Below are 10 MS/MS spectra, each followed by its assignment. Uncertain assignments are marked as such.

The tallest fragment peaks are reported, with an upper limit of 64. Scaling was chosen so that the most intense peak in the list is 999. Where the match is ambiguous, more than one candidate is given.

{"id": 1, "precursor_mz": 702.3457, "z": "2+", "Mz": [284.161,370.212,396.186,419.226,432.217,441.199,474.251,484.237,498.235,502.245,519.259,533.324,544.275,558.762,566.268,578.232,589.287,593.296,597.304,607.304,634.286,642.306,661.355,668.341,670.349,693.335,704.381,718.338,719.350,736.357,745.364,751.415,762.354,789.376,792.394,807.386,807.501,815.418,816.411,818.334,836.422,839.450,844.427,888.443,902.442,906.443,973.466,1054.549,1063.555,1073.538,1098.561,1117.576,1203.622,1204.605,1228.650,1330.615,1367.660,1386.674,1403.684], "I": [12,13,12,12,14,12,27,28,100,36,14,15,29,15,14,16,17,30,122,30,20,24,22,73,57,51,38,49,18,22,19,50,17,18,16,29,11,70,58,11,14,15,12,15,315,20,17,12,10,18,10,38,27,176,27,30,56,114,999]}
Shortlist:
1. AESK(hib)SFAVGM(ox)FK - very likely, 90%
Measured neutral mass: 1402.677 Da
Residues whose order the peaks leave open: A1-E2, S3-K4, G9-K12
Annotation: 474.251: a4; 484.237: b4-H2O; 498.235: y4; 502.245: b4; 589.287: b5; 593.296: y10-H2O 2+; 597.304: y5; 668.341: y6; 670.349: precursor-CH4SO 2+; 693.335: precursor-H2O 2+; 718.338: b6-H2O; 736.357: b6; 751.415: y7-CH4SO; 789.376: b7-H2O; 807.386: b7; 815.418: y7; 888.443: b8-H2O; 902.442: y8; 906.443: b8; 1098.561: y9-H2O; 1203.622: y10; 1403.684: precursor

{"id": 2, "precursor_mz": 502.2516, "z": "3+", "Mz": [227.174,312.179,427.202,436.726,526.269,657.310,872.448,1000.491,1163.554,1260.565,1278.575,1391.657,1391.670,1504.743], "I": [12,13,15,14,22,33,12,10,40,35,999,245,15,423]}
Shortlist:
1. LIDYEK(hib)MVDHR - very likely, 90%
Measured neutral mass: 1503.733 Da
Residues whose order the peaks leave open: E5-K6, H10-R11
Annotation: 227.174: b2; 312.179: y2; 427.202: y3; 526.269: y4; 657.310: y5; 1000.491: y7; 1163.554: y8; 1260.565: y9-H2O; 1278.575: y9; 1391.657: y10; 1504.743: precursor

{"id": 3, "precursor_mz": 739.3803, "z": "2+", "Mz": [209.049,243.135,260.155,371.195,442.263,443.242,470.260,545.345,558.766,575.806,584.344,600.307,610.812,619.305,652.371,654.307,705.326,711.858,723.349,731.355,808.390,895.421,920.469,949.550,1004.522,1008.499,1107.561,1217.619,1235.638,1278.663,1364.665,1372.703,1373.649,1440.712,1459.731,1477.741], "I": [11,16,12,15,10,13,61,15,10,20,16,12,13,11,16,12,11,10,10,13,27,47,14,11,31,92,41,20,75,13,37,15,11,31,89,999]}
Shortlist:
1. LEQVLSSMK(lac)ENK - likely, 65%
Measured neutral mass: 1476.746 Da
Annotation: 243.135: b2; 371.195: b3; 470.260: b4; 600.307: b10-H2O 2+; 652.371: b6-H2O; 808.390: y6; 895.421: y7; 1008.499: y8; 1107.561: y9; 1217.619: b10; 1235.638: y10; 1364.665: y11

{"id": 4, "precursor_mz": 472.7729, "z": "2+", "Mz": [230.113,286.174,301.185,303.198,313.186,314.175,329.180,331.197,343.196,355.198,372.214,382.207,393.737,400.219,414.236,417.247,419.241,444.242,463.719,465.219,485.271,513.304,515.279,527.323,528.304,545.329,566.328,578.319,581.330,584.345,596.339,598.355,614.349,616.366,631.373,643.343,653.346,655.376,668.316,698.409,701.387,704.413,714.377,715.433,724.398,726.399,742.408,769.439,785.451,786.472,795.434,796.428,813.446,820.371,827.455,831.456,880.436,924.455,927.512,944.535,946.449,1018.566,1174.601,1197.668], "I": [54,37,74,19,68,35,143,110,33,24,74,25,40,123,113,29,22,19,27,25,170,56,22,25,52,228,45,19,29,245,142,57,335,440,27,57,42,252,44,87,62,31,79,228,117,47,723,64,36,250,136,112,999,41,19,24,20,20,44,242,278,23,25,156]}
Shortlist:
1. SAAVAK(hib)QAL - very likely, 90%
Measured neutral mass: 943.531 Da
Residues whose order the peaks leave open: S1-A2
Annotation: 230.113: b3; 286.174: internal-AK(hib); 301.185: a4; 313.186: y3-H2O; 329.180: b4; 331.197: y3; 343.196: internal-K(hib)Q; 382.207: b5-H2O; 393.737: y7 2+; 400.219: b5; 414.236: internal-AK(hib)Q; 485.271: internal-AK(hib)QA; 513.304: internal-VAK(hib)Q; 528.304: y4-NH3; 545.329: y4; 596.339: b6-H2O; 614.349: b6; 616.366: y5; 698.409: y6-NH3; 715.433: y6; 724.398: b7-H2O; 742.408: b7; 769.439: y7-NH3; 785.451: a8; 786.472: y7; 795.434: b8-H2O; 813.446: b8; 944.535: precursor

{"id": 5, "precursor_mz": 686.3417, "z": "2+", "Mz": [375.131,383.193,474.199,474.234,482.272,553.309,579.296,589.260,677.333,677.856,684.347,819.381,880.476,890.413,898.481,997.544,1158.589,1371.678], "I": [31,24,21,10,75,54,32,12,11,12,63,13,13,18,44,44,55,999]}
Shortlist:
1. DVC(cam)VK(hib)MAPTHK - very likely, 90%
Measured neutral mass: 1370.669 Da
Residues whose order the peaks leave open: D1-V2, P8-K11
Annotation: 375.131: b3; 474.199: b4; 474.234: internal-C(cam)VK(hib); 482.272: y4; 553.309: y5; 579.296: y9 2+; 677.333: precursor-H2O 2+; 684.347: y6; 819.381: b6; 880.476: y7-H2O; 890.413: b7; 898.481: y7; 997.544: y8; 1371.678: precursor

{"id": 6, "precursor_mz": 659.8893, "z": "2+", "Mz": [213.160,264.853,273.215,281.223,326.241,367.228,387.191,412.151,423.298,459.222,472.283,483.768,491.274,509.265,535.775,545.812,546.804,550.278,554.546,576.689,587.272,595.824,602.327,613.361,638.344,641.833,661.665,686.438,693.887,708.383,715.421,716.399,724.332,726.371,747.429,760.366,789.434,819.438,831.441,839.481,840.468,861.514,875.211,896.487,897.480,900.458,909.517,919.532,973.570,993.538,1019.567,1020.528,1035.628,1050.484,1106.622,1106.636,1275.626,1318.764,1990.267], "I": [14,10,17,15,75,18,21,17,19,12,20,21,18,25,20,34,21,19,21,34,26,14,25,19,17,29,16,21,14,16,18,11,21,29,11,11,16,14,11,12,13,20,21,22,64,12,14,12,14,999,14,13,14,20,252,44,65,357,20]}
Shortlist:
1. VLLPGLQK(hib)LHD - toss-up, 40%
Measured neutral mass: 1317.764 Da
Annotation: 213.160: b2; 326.241: b3; 423.298: b4; 726.371: y5; 896.487: y7; 993.538: y8; 1106.622: y9

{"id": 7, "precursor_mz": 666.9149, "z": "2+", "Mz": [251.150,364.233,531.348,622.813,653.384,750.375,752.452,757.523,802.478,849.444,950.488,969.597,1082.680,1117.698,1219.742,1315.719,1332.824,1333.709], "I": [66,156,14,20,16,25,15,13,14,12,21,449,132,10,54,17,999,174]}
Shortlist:
1. LHIPDIIK(hib)VAK - likely, 80%
2. LHIPDIIKVAK(hib) - long shot, 10%
Measured neutral mass: 1331.815 Da
Annotation for the leading candidate: 251.150: b2; 364.233: b3; 531.348: y4; 653.384: internal-PDIIK(hib); 752.452: internal-PDIIK(hib)V; 757.523: y6; 802.478: b7; 969.597: y8; 1082.680: y9; 1219.742: y10; 1332.824: precursor

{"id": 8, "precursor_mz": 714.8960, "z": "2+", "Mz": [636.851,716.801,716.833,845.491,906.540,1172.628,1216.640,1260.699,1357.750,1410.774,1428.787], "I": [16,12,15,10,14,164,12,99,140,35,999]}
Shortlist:
1. APPEQGK(hib)IFISR - long shot, 30%
Measured neutral mass: 1427.777 Da
Annotation: 906.540: y7; 1260.699: y10; 1357.750: y11; 1428.787: precursor

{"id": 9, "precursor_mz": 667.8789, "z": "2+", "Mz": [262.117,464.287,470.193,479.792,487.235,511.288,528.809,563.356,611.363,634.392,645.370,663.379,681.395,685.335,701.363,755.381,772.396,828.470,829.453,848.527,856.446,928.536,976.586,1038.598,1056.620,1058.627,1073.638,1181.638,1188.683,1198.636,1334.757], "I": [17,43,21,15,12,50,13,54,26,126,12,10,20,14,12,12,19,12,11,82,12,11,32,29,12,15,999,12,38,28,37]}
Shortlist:
1. FNPQK(hib)AVAFVK - very likely, 90%
Measured neutral mass: 1333.743 Da
Residues whose order the peaks leave open: F1-N2, A8-K11
Annotation: 262.117: b2; 464.287: y4; 487.235: b4; 511.288: internal-PQK(hib)A; 528.809: y9-NH3 2+; 563.356: y5; 634.392: y6; 681.395: internal-PQK(hib)AVA; 701.363: b5; 755.381: b6-NH3; 772.396: b6; 848.527: y7; 976.586: y8; 1056.620: y9-NH3; 1073.638: y9; 1334.757: precursor

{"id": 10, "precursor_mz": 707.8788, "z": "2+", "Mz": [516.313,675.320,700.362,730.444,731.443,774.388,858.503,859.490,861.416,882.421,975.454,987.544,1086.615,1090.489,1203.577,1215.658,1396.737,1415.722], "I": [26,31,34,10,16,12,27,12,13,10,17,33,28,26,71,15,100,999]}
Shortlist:
1. QAEVEQK(hib)IDLR - toss-up, 40%
Measured neutral mass: 1413.743 Da
Annotation: 516.313: y4; 730.444: y5; 858.503: y6; 882.421: b7-NH3; 987.544: y7; 1086.615: y8; 1215.658: y9

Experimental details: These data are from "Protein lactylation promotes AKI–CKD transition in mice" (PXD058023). The sample originates from Mus musculus. Peptides were generated by digestion with trypsin. Recorded on timsTOF Pro. The peak lists were processed by MaxQuant, which moves fragments of known charge to their 1+ m/z.